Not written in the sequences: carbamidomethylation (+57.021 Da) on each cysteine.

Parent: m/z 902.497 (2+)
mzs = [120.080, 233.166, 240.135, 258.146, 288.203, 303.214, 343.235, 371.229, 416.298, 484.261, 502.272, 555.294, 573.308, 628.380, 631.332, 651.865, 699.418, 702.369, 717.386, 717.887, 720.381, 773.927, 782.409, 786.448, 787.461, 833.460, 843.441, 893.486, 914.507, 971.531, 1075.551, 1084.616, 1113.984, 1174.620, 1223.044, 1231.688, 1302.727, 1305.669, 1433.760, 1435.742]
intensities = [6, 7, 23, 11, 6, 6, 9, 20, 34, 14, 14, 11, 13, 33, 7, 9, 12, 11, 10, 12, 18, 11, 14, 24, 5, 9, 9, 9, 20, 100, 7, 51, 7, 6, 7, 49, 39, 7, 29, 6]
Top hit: ASVIMAFIGQSAPDIRK (prob. 99%)
Mods: none; Monoisotopic mass: 1802.9713 Da; Explained intensity: 87%; Backbone bonds with an ion: 12 of 16; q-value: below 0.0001; Protein: LOC72520 protein (LOC72520, Q811J2); Protein positions: 439-455; Protein's organism: Mus musculus; Measured neutral mass: 1802.979 Da
Fragment ions:
  303.214 y2
  416.298 y3
  628.380 y5
  699.418 y6
  786.448 y7
  914.507 y8
  971.531 y9
  1084.616 y10
  1231.688 y11
  1302.727 y12
  651.865 y12++
  1433.760 y13
  717.386 y13++
  773.927 y14++
  258.146 b3
  371.229 b4
  502.272 b5
  573.308 b6
  720.381 b7
  833.460 b8
  240.135 b3-H2O
  484.261 b5-H2O
  555.294 b6-H2O
  702.369 b7-H2O
  343.235 a4
  893.486 precursor-H2O++
  120.080 imm F
  717.887 y13++ 13C

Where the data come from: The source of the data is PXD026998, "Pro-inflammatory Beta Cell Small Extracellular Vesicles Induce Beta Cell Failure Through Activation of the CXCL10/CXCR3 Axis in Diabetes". The sample originates from Mus musculus. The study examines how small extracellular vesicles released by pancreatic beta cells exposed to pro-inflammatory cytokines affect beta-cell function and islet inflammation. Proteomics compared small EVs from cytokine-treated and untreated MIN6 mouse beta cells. Sample conditions: strain: MIN6; material: small extracellular vesicles from beta cells. Enzyme: trypsin. Run on Orbitrap Fusion Lumos, fragmented with HCD.